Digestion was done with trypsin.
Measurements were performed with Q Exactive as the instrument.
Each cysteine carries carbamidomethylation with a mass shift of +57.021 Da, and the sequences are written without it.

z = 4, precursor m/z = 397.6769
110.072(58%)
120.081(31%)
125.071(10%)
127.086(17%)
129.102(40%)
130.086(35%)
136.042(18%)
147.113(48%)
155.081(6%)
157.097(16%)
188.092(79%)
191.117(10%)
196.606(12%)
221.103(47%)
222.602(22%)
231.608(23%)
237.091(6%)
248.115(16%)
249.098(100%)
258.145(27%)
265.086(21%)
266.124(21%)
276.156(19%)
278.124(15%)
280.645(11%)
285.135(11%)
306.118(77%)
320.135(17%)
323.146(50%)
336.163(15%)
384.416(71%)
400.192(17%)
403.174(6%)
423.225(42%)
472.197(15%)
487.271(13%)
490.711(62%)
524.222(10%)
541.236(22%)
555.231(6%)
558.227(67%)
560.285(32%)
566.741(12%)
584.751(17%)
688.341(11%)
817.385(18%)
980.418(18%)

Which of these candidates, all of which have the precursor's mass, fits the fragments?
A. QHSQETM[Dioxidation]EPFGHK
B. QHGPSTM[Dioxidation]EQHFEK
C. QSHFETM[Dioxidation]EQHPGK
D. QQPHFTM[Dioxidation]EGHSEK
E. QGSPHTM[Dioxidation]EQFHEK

B

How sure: 90%
Assignments:
imm. H 110.072
imm. F 120.081
internal-GP-CO 127.086
y1-H2O 129.102
y1-NH3 130.086
y1 147.113
internal-GP 155.081
internal-TM[Dioxidation]-CO 237.091
b2-H2O 248.115
b2-NH3 249.098
y2-H2O 258.145
internal-TM[Dioxidation] 265.086
b2 266.124
y2 276.156
y4++ 280.645
internal-HF 285.135
b3-NH3 306.118
b3 323.146
y5-NH3++ 336.163
y6-H2O++ 400.192
b4-NH3 403.174
y3 423.225
y7++ 490.711
y8++ 541.236
y4 560.285
y9++ 584.751
y5 688.341
y6 817.385
y7 980.418